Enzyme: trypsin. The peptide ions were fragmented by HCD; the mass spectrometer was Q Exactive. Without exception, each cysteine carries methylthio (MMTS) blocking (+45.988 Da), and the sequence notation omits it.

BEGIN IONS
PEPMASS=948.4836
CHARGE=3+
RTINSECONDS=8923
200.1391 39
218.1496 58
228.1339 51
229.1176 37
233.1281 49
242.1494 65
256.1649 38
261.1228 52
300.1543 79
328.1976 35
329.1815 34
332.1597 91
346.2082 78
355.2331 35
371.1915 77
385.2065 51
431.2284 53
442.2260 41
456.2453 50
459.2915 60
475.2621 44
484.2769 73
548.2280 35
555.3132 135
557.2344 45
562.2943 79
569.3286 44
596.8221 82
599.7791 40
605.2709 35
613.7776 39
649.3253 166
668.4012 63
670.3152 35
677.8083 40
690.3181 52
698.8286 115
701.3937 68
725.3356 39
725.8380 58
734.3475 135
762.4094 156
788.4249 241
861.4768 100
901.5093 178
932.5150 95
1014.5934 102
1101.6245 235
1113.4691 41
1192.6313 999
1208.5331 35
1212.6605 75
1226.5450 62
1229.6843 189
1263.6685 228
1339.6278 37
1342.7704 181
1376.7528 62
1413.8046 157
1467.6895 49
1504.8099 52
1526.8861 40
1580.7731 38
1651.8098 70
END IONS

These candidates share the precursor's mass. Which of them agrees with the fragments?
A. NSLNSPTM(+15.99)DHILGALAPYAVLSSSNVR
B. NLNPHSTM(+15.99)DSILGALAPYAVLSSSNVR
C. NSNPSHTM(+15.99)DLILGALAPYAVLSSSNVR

Result: B, NLNPHSTM(+15.99)DSILGALAPYAVLSSSNVR.

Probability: 99%
Assigned peaks:
y4: 475.2621
y5: 562.2943
y6: 649.3253
y7: 762.4094
y8: 861.4768
y9: 932.5150
y11: 1192.6313
y11²⁺: 596.8221
y12: 1263.6685
y13: 1376.7528
y15: 1504.8099
b2: 228.1339
b6²⁺: 332.1597
b10: 1113.4691
b10²⁺: 557.2344
b11: 1226.5450
b11²⁺: 613.7776
b12: 1339.6278
b12²⁺: 670.3152
b13²⁺: 698.8286
b14: 1467.6895
b14²⁺: 734.3475
b15: 1580.7731
b16: 1651.8098
b10-H2O²⁺: 548.2280
b11-H2O: 1208.5331
b13-NH3²⁺: 690.3181
b14-H2O²⁺: 725.3356
b14-NH3²⁺: 725.8380
a2: 200.1391
PY-CO internal: 233.1281
LGA internal: 242.1494
ALA internal: 256.1649
PY internal: 261.1228
ILGA internal: 355.2331
PYAV internal: 431.2284
Apparently also in the isolation window: VEAALALQSLISNQIQAK, 2+, precursor 949.04. Ions: y2 218.1496, b2 229.1176, b3 300.1543, y3 346.2082, b4 371.1915, y4 459.2915, b5 484.2769, b6 555.3132, b7 668.4012, y6 701.3937, y7 788.4249, y8 901.5093, y9 1014.5934, y10 1101.6245, y11 1229.6843, y12 1342.7704, y13 1413.8046, y14 1526.8861